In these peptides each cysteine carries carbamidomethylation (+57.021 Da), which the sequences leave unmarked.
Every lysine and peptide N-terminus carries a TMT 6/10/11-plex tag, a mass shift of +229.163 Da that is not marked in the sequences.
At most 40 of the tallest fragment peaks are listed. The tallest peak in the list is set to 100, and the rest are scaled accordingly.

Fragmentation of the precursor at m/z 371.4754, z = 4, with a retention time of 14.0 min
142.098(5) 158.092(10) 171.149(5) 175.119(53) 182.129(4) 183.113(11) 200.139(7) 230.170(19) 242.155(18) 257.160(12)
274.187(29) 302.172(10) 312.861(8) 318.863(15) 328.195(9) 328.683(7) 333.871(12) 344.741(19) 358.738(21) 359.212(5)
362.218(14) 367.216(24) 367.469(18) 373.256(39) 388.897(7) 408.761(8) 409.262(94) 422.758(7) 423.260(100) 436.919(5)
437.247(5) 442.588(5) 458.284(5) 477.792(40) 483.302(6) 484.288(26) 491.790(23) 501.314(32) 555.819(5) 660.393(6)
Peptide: EKEHQVVR
ID confidence: 99%
Modifications: only the fixed ones | Chemical formula: C59[13C]8H113N17[15N]2O18 | Intensity explained: 58% | Cleavages seen: 7 of 7 | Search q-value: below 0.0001
Matched peaks: 175.119 (y1), 274.187 (y2), 373.256 (y3), 501.314 (y4), 359.212 (b1), 358.738 (b2²⁺), 423.260 (b3²⁺), 491.790 (b4²⁺), 328.195 (b4³⁺), 555.819 (b5²⁺), 158.092 (y1-NH3), 257.160 (y2-NH3), 483.302 (y4-H2O), 484.288 (y4-NH3), 367.216 (precursor-NH3⁴⁺), 230.170 (cleaved tag), 367.469 (precursor-NH3⁴⁺ iso1)

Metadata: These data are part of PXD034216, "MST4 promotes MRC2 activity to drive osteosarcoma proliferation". In terms of species, the sample is from Homo sapiens. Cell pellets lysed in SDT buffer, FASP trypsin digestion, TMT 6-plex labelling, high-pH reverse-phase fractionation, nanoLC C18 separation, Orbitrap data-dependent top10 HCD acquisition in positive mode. Sample conditions: strain: SaOS-2; material: osteosarcoma cells; tmt mix: MST4 overexpression and empty vector control, three replicates each. The proteins were cleaved with trypsin. Tandem mass spectra were obtained on Orbitrap Fusion by means of HCD fragmentation.